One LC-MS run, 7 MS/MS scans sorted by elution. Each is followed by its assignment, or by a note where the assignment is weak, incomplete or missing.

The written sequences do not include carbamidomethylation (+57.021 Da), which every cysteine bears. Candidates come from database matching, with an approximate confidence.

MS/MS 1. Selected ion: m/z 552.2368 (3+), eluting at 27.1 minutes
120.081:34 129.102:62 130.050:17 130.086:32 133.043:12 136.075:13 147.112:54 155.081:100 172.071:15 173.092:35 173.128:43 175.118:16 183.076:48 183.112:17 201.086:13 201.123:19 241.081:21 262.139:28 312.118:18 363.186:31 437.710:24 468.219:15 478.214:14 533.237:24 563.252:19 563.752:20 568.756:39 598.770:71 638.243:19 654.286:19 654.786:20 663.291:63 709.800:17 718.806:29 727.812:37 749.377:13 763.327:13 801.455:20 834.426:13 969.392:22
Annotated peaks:
ion	m/z
immonium F	120.08
y1-H2O	129.10
y1-NH3	130.09
immonium C(cam)	133.04
y1	147.11
a2	173.09
b2-H2O	183.08
b2	201.09
y2	262.14
b3-H2O	312.12
y3	363.19
y4	478.21
y9^2+	563.25
y9^2+ isotope	563.75
y10^2+	598.77
y5	638.24
y11-H2O^2+	654.29
y11-H2O^2+ isotope	654.79
y11^2+	663.29
y12-H2O^2+	718.81
y12^2+	727.81
y13^2+	763.33
y8	969.39
Peptide: EAEEARPSFCDTDK
Probability: 0.99
Cleavages seen: 11 of 13 | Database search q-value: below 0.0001 | Residues the ladder does not order: P7-F9

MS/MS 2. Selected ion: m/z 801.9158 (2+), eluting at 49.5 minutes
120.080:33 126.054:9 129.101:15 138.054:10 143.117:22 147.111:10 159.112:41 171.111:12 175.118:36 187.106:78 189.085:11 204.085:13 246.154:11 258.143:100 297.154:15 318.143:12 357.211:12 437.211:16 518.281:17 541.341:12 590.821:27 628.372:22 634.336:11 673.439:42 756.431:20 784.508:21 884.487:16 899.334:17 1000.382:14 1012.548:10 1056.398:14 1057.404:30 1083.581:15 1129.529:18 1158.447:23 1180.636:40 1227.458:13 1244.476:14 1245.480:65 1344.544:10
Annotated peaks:
ion	m/z
immonium F	120.08
y1	175.12
b2	189.09
y2	246.15
internal-PAQ	297.15
b3-H2O	318.14
y5	541.34
y11^2+	590.82
y6	628.37
y12^2+	634.34
y7	756.43
y8	884.49
y9	1012.55
y10	1083.58
y11	1180.64
Peptide: STFSPAQQQSPVVAR
Probability: 0.99
Cleavages seen: 11 of 14 | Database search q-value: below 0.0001 | Residues the ladder does not order: S1-T2, P11-V13
Probable co-eluting peptide: SVAVSTGTGECDFDR, 2+, precursor 800.85. Ions: b2 187.11, b3 258.14, b4 357.21, y3 437.21, y9 1056.40, y11 1244.48

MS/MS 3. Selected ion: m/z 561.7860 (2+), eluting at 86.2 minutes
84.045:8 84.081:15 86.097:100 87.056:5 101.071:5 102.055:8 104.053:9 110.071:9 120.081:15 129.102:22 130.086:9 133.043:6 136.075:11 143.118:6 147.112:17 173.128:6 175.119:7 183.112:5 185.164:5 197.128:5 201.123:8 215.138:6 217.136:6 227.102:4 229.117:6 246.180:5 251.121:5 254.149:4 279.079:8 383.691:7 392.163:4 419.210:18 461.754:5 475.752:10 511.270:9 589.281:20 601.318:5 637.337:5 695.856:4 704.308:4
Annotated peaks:
ion	m/z
immonium K-NH3	84.08
immonium L/I	86.10
immonium M	104.05
y1-H2O	129.10
y1-NH3	130.09
a1	133.04
y1	147.11
y2	246.18
Peptide: CGSGIVGM(ox)VVK
Probability: 0.60
Competing matches: something unlisted 0.40

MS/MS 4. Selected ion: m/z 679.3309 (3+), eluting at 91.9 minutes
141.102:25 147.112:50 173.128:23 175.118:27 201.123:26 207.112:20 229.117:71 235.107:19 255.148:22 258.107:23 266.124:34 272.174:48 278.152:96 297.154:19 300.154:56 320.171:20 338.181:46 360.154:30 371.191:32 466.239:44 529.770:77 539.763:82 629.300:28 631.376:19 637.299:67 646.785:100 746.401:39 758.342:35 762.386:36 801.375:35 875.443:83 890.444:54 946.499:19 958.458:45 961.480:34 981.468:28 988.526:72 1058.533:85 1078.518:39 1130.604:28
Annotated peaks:
ion	m/z
y1	147.11
a2	173.13
b2	201.12
y2	278.15
b3-H2O	320.17
b3	338.18
internal-PFD	360.15
b4	466.24
y9^2+	539.76
b5	629.30
y5	637.30
b8	958.46
y8	981.47
y9	1078.52
Peptide: SLHQYTLDPSEKPFDMK
Probability: 0.99
Cleavages seen: 9 of 16 | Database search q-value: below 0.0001 | Residues the ladder does not order: S1-L2, T6-D8, S10-K12, P13-D15
Probable co-eluting peptide: WLPAGAGPQAFSR, 2+, precursor 679.36. Ions: y1 175.12, y7 762.39, y9 890.44, y10 961.48, y11 1058.53

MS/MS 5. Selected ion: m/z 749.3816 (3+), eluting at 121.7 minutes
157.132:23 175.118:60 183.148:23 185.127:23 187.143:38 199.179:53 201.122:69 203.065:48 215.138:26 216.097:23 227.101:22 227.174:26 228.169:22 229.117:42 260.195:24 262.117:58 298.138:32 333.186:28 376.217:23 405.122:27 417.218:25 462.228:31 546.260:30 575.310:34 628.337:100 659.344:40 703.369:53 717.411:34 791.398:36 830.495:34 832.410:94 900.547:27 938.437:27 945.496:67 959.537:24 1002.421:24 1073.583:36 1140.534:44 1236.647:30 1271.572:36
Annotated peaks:
ion	m/z
y1	175.12
b2	228.17
y4	417.22
y5	546.26
y6	659.34
y10	1140.53
Peptide: VKQDFFDLLSEQHIEGGQR
Probability: 0.90
Cleavages seen: 6 of 18 | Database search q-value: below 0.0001 | Residues the ladder does not order: V1-K2, Q3-L9, S10-H13, G16-Q18

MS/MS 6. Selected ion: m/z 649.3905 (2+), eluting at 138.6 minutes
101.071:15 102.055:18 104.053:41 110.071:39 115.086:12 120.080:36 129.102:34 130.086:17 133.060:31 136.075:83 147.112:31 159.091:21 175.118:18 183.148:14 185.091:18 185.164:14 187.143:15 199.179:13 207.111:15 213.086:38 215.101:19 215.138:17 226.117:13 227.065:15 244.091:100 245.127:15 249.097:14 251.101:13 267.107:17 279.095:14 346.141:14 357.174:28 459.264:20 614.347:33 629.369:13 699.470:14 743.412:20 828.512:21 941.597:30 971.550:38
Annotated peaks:
ion	m/z
immonium Q	101.07
immonium E	102.06
y1-H2O	129.10
y1-NH3	130.09
y1	147.11
b2-NH3	227.07
b2	244.09
b3	357.17
y7	699.47
y8	828.51
y9	941.60
Peptide: DQILEVGAVLLK
Probability: 0.90
Cleavages seen: 5 of 11 | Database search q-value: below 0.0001 | Residues the ladder does not order: D1-Q2, V6-L11

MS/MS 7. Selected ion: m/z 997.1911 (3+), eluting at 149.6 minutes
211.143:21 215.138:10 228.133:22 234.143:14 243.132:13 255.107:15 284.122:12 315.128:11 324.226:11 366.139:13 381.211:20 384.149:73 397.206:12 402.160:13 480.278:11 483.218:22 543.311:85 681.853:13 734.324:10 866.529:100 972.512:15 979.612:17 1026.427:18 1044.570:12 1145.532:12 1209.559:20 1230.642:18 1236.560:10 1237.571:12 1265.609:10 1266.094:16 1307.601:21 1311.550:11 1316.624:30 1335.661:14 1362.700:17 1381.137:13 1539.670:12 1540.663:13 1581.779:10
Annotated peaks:
ion	m/z
internal-LIP	324.23
internal-PVAE	397.21
y5	543.31
b13^2+	734.32
y8	866.53
y9	979.61
b9	1026.43
b11	1236.56
b11 isotope	1237.57
b12	1307.60
Peptide: LDMSPVHDMPLACLSTELIPLIPVAEK
Probability: 0.90
Cleavages seen: 7 of 26 | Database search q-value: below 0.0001 | Residues the ladder does not order: L1-M9, P10-L11, L14-L18, P20-I22, P23-K27

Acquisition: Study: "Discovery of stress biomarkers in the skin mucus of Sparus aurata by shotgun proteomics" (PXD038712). The origin of the sample is Sparus aurata. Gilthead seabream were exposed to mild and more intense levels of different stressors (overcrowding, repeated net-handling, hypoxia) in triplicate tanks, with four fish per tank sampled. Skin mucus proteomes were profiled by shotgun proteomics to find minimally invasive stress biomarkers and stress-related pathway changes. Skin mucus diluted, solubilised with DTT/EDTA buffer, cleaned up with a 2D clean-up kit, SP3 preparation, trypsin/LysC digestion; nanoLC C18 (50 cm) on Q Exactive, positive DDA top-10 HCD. Experimental condition: material: skin mucus; treatment: repeated net-handling. Protease: trypsin. Tandem mass spectra were obtained on Q Exactive.